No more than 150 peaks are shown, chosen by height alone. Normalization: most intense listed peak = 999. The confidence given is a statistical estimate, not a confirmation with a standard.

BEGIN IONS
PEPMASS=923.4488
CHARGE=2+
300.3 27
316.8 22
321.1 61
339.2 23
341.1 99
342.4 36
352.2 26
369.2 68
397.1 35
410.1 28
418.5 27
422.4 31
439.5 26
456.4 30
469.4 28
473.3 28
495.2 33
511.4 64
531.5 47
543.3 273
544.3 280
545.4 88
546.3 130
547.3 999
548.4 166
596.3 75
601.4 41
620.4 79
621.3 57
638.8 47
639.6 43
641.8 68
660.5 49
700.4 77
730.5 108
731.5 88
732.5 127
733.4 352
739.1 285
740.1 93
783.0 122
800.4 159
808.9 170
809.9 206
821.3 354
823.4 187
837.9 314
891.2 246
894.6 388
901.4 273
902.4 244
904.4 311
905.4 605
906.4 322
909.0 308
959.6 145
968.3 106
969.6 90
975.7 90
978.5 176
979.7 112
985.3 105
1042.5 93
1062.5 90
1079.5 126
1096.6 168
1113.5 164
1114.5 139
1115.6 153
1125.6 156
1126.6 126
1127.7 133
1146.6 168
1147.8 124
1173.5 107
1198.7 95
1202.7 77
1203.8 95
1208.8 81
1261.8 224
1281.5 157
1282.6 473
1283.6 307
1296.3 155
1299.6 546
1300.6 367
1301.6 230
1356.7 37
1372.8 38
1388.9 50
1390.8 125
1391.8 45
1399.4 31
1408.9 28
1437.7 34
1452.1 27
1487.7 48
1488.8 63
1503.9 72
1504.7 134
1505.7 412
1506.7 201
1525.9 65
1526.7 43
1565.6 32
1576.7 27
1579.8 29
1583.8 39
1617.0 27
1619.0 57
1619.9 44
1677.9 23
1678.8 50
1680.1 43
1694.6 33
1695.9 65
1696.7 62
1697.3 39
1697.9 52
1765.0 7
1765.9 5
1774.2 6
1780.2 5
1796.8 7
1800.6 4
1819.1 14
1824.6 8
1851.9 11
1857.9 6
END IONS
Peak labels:
321.1 → y(3) +GLK[+4.0251]
547.3 → y(5) +PE
733.4 → y(6) +W
975.7 → y(8) +NQ
1146.6 → y(10) +GN
1261.8 → y(11) +D
1390.8 → y(12) +E
1505.7 → y(13) +D
809.9 → y(14) 2+ +I
341.1 → b(3) +NLI
700.4 → b(6) +DED
1113.5 → b(10)
1299.6 → b(11) +W
1695.9 → b(15)
1372.8 → y(12)-H2O
1487.7 → y(13)-H2O
968.3 → b(9)-NH3
1281.5 → b(11)-H2O
1677.9 → b(15)-H2O
1678.8 → b(15)-NH3
548.4 → y(5) isotope
1114.5 → b(10) isotope
1300.6 → b(11) isotope
1391.8 → y(12) isotope
1506.7 → y(13) isotope
Top candidate: NLIDEDGNNQWPEGLK[+4.0251]
Certainty: 0.99
Formula: C79H116[2H]4N22O29
Calculated mass: 1844.8843 Da
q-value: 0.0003
Protein: Importin-5 (IPO5, O00410)
Order not fixed by the main ion series: N1-L2, G7-N8, N9-Q10, P12-E13, G14-L15

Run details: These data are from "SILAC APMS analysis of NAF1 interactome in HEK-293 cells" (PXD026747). Taxonomy: Homo sapiens. Conditions of this sample: strain: Flp-In T-REx 293; material: cells; time: 3 h induction. Proteolysis was carried out with trypsin. Mass spectrometer used: LTQ Orbitrap Elite. Fragments were measured at unit resolution, so match them within 0.5 m/z.